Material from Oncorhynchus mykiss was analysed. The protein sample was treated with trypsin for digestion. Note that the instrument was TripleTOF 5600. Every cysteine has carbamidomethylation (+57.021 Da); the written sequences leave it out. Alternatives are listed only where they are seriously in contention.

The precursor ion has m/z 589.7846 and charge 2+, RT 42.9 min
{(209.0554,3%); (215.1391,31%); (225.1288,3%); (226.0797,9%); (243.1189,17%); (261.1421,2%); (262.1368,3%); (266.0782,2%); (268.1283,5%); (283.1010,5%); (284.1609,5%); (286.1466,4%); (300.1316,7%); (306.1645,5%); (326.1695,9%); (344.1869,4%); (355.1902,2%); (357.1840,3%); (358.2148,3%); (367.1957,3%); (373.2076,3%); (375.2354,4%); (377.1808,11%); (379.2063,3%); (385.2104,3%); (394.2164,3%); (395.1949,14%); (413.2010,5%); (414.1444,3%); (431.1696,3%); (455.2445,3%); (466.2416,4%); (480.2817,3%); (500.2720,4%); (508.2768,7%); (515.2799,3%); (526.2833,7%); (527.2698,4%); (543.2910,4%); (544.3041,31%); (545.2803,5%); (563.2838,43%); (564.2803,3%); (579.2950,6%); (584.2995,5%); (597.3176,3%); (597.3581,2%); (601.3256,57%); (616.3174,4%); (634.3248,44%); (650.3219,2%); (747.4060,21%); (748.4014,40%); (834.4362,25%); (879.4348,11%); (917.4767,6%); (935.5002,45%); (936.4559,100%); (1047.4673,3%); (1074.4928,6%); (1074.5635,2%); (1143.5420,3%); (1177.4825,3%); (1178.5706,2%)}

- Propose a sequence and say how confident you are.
  NQGMFPETVR - 99%

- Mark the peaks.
    375.2354 y3
  601.3256 y5
  748.4014 y6
  879.4348 y7
  936.4559 y8
  300.1316 b3
  431.1696 b4
  358.2148 y3-NH3
  584.2995 y5-NH3
  226.0797 b2-NH3
  283.1010 b3-NH3
  414.1444 b4-NH3